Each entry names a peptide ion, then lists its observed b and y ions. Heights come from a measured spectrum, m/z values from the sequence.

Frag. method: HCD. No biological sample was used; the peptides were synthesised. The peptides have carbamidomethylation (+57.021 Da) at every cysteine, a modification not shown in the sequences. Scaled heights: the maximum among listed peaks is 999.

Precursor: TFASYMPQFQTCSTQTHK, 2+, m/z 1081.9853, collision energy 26
570.256 : 200 [b5]
701.296 : 300 [b6]
731.841 : 699 [y12(2+)]
797.361 : 300 [y13(2+)]
922.409 : 300 [y15(2+)]
957.927 : 200 [y16(2+)]
962.436 : 200 [y8]
1073.476 : 699 [b9]
1090.495 : 100 [y9]
1462.674 : 999 [y12]

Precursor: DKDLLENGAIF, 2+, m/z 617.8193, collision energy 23
166.086 : 599 [y1]
279.170 : 290 [y2]
443.219 : 60 [b8(2+)]
472.240 : 50 [b4]
478.738 : 140 [b9(2+)]
521.272 : 130 [y5]
535.280 : 60 [b10(2+)]
585.324 : 100 [b5]
650.314 : 50 [y6]
714.367 : 120 [b6]
763.398 : 50 [y7]
828.410 : 40 [b7]
885.431 : 80 [b8]
956.468 : 999 [b9]
1069.552 : 629 [b10]

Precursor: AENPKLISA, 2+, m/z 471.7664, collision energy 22
177.087 : 869 [y2]
201.087 : 619 [b2]
290.171 : 20 [y3]
314.705 : 20 [y6(2+)]
315.130 : 200 [b3]
371.727 : 290 [y7(2+)]
383.727 : 30 [b7(2+)]
427.243 : 180 [b8(2+)]
436.248 : 20 [y8(2+)]
531.350 : 40 [y5]
540.278 : 20 [b5]
628.403 : 569 [y6]
653.362 : 210 [b6]
742.446 : 729 [y7]
766.446 : 999 [b7]
853.478 : 290 [b8]
871.488 : 30 [y8]

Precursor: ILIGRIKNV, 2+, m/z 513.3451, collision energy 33
118.086 : 10 [y1]
227.175 : 290 [b2]
232.129 : 50 [y2]
360.224 : 20 [y3]
400.261 : 100 [y7(2+)]
454.806 : 60 [b8(2+)]
456.803 : 130 [y8(2+)]
553.382 : 30 [b5]
629.409 : 10 [y5]
686.431 : 360 [y6]
794.561 : 140 [b7]
799.515 : 999 [y7]
912.599 : 270 [y8]

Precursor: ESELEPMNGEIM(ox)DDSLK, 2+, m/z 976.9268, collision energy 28
147.113 : 10 [y1]
217.082 : 50 [b2]
346.124 : 240 [b3]
347.229 : 20 [y3]
459.209 : 130 [b4]
462.256 : 20 [y4]
577.283 : 20 [y5]
588.251 : 190 [b5]
683.305 : 480 [y12(2+)]
724.318 : 60 [y6]
747.826 : 20 [y13(2+)]
804.368 : 20 [y14(2+)]
837.402 : 50 [y7]
1023.466 : 130 [y9]
1137.509 : 100 [y10]
1268.550 : 20 [y11]
1365.603 : 999 [y12]
1494.645 : 60 [y13]

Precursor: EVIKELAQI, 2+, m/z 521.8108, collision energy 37
132.102 : 999 [y1]
229.118 : 642 [b2]
260.160 : 161 [y2]
331.198 : 71 [y3]
342.202 : 107 [b3]
599.340 : 357 [b5]
701.419 : 178 [y6]
712.424 : 214 [b6]
783.461 : 250 [b7]
814.503 : 125 [y7]
911.520 : 36 [b8]

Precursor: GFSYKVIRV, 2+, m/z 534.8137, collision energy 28
205.097 : 370 [b2]
274.187 : 123 [y2]
292.129 : 356 [b3]
307.721 : 123 [y5(2+)]
387.271 : 315 [y3]
389.253 : 246 [y6(2+)]
432.769 : 999 [y7(2+)]
455.193 : 27 [b4]
476.274 : 329 [b8(2+)]
486.340 : 807 [y4]
506.303 : 205 [y8(2+)]
583.287 : 27 [b5]
614.435 : 794 [y5]
682.356 : 96 [b6]
777.498 : 383 [y6]
795.440 : 41 [b7]
864.530 : 602 [y7]

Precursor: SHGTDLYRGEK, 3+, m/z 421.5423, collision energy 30
147.113 : 280 [y1]
167.092 : 110 [y3(2+)]
225.098 : 999 [b2]
282.120 : 80 [b3]
326.674 : 10 [y5(2+)]
333.177 : 40 [y3]
383.167 : 20 [b4]
383.216 : 410 [y6(2+)]
440.730 : 120 [y7(2+)]
489.278 : 90 [y4]
491.254 : 140 [y8(2+)]
494.236 : 30 [b9(2+)]
498.194 : 240 [b5]
519.764 : 829 [y9(2+)]
558.757 : 150 [b10(2+)]
588.294 : 60 [y10(2+)]
611.278 : 60 [b6]
652.341 : 320 [y5]
765.425 : 150 [y6]
880.452 : 250 [y7]

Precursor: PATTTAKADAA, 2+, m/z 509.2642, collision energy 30
161.092 : 200 [y2]
169.097 : 789 [b2]
270.145 : 260 [b3]
371.193 : 100 [b4]
429.222 : 200 [b9(2+)]
464.740 : 390 [b10(2+)]
472.240 : 70 [b5]
475.251 : 240 [y5]
546.288 : 350 [y6]
647.336 : 609 [y7]
671.372 : 50 [b7]
742.409 : 70 [b8]
748.384 : 769 [y8]
849.431 : 999 [y9]
857.436 : 220 [b9]
928.473 : 90 [b10]

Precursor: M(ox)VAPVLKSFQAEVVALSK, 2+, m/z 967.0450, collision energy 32
147.113 : 160 [y1]
234.145 : 430 [y2]
247.111 : 709 [b2]
318.148 : 999 [b3]
347.229 : 250 [y3]
415.201 : 30 [b4]
418.266 : 370 [y4]
514.269 : 140 [b5]
517.334 : 190 [y5]
594.826 : 50 [b11(2+)]
616.403 : 80 [y6]
627.353 : 170 [b6]
653.872 : 50 [y12(2+)]
659.347 : 330 [b12(2+)]
708.881 : 210 [b13(2+)]
710.414 : 90 [y13(2+)]
745.445 : 70 [y7]
758.416 : 110 [b14(2+)]
808.475 : 400 [y15(2+)]
816.483 : 90 [y8]
842.480 : 20 [b8]
843.993 : 200 [y16(2+)]
893.992 : 30 [b17(2+)]
944.541 : 90 [y9]
989.549 : 40 [b9]
1091.609 : 120 [y10]
1178.642 : 380 [y11]
1306.737 : 250 [y12]
1317.687 : 60 [b12]
1416.755 : 40 [b13]
1419.821 : 120 [y13]
1518.889 : 30 [y14]
1615.942 : 280 [y15]
1686.979 : 30 [y16]

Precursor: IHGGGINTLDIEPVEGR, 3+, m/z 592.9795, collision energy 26
232.140 : 60 [y2]
251.150 : 30 [b2]
279.156 : 270 [y5(2+)]
325.174 : 20 [b7(2+)]
343.677 : 10 [y6(2+)]
361.183 : 40 [y3]
375.698 : 140 [b8(2+)]
400.219 : 20 [y7(2+)]
422.215 : 10 [b5]
432.240 : 30 [b9(2+)]
460.251 : 40 [y4]
489.754 : 290 [b10(2+)]
535.299 : 70 [b6]
546.296 : 40 [b11(2+)]
557.304 : 999 [y5]
610.817 : 50 [b12(2+)]
649.342 : 110 [b7]
686.347 : 360 [y6]
750.389 : 250 [b8]
799.431 : 150 [y7]
863.473 : 70 [b9]
914.458 : 460 [y8]
978.500 : 320 [b10]
1027.542 : 30 [y9]
1091.584 : 60 [b11]
1220.627 : 50 [b12]

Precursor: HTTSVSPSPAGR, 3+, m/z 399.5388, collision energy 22
175.119 : 10 [y1]
200.619 : 210 [y4(2+)]
239.114 : 70 [b2]
244.135 : 30 [y5(2+)]
263.635 : 10 [b5(2+)]
292.661 : 490 [y6(2+)]
303.178 : 50 [y3]
307.151 : 110 [b6(2+)]
336.177 : 90 [y7(2+)]
340.162 : 10 [b3]
355.677 : 20 [b7(2+)]
399.193 : 80 [b8(2+)]
400.230 : 999 [y4]
427.194 : 120 [b4]
487.262 : 190 [y5]
526.262 : 300 [b5]
584.315 : 440 [y6]
613.294 : 340 [b6]
671.347 : 60 [y7]
797.379 : 30 [b8]

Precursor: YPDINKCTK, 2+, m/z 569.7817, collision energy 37
147.113 : 120 [y1]
248.160 : 100 [y2]
261.123 : 70 [b2]
325.668 : 20 [y5(2+)]
376.150 : 140 [b3]
382.210 : 70 [y6(2+)]
408.191 : 350 [y3]
439.724 : 140 [y7(2+)]
488.250 : 999 [y8(2+)]
489.234 : 20 [b4]
536.286 : 180 [y4]
603.277 : 20 [b5]
650.329 : 370 [y5]
763.413 : 360 [y6]
878.440 : 549 [y7]
975.493 : 220 [y8]

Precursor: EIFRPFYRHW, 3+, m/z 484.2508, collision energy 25
205.097 : 100 [y1]
243.134 : 30 [b2]
331.164 : 10 [y4(2+)]
342.156 : 20 [y2]
453.224 : 70 [y6(2+)]
498.257 : 30 [y3]
531.275 : 170 [y7(2+)]
555.298 : 40 [b8(2+)]
604.809 : 999 [y8(2+)]
623.828 : 160 [b9(2+)]
661.351 : 140 [y9(2+)]
808.389 : 20 [y5]
905.442 : 60 [y6]